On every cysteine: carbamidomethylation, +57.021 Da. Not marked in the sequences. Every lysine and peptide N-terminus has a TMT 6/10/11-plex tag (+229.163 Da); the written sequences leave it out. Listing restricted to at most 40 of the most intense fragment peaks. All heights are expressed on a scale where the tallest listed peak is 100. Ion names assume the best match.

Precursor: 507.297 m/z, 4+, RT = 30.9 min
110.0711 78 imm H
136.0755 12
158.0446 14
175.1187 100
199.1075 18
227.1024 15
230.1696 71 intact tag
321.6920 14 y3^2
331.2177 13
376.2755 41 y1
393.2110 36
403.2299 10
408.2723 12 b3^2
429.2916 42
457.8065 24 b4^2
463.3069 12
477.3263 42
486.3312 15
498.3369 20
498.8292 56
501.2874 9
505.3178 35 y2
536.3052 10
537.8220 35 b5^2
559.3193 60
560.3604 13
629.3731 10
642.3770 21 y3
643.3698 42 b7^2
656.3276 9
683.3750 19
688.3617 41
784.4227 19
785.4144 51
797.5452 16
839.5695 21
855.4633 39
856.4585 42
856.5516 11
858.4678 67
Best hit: VKEVCPNVHEK (firm, 99%)
Modifications: only the fixed ones | Cleavages seen: 7 of 10 | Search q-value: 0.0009 | Source protein: Fatty acyl-CoA reductase 2 (Far2, Q7TNT2) | Observed mass: 2025.159 Da | Order taken from the database: V1-E3, P6-N7

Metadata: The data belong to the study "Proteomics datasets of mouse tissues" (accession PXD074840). This sample is of Mus musculus origin. Experimental condition: strain: C57BL/6N; sex: male and female mixed in TMT set. Proteolytic enzyme: trypsin. The mass spectrometer used was Orbitrap Exploris 240, with HCD as the fragmentation method.